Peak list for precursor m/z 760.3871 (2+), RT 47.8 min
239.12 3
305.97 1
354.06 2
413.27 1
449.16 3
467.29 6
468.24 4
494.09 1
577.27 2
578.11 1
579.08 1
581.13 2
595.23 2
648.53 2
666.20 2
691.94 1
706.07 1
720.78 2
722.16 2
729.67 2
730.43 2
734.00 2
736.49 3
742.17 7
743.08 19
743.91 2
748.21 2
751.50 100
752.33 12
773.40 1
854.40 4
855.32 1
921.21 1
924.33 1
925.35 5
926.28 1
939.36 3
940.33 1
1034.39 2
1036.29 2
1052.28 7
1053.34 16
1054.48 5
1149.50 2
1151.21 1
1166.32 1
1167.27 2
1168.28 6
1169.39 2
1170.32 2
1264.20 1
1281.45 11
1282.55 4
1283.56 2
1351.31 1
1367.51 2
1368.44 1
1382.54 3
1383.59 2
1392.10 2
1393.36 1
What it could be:
  HTLDGAAC(cam)LLNSNK(+6)	confident
Molecular formula: C56[13C]6H104N20O22S
Error: +2.7 ppm
Matched intensity: 66%
Bonds covered: 8 of 13
Measured neutral mass: 1518.760 Da
Marked peaks:
ion	m/z
b2	239.12
b4-H2O	449.16
b4	467.29
b6-H2O	577.27
b6-H2O 13C	578.11
b6	595.23
b7	666.20
parent-H2O^2+	751.50
y7	854.40
y7 13C	855.32
y8	925.35
y8 13C	926.28
b9	939.36
b9 13C	940.33
b10	1052.28
y10	1053.34
y10 13C	1054.48
y11	1168.28
y11 13C	1169.39
y12	1281.45
y12 13C	1282.55
y13	1382.54
y13 13C	1383.59

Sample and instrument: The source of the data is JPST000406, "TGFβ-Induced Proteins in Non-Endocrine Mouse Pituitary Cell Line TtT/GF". Sample source (organism): Mus musculus. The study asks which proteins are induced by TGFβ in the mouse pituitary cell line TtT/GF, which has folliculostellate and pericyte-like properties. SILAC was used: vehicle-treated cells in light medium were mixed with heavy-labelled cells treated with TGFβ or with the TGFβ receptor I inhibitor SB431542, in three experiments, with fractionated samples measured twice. Proteins were proteolysed with trypsin. Recorded on LTQ Orbitrap. Fragment masses are of low resolution, good to about 0.5 m/z.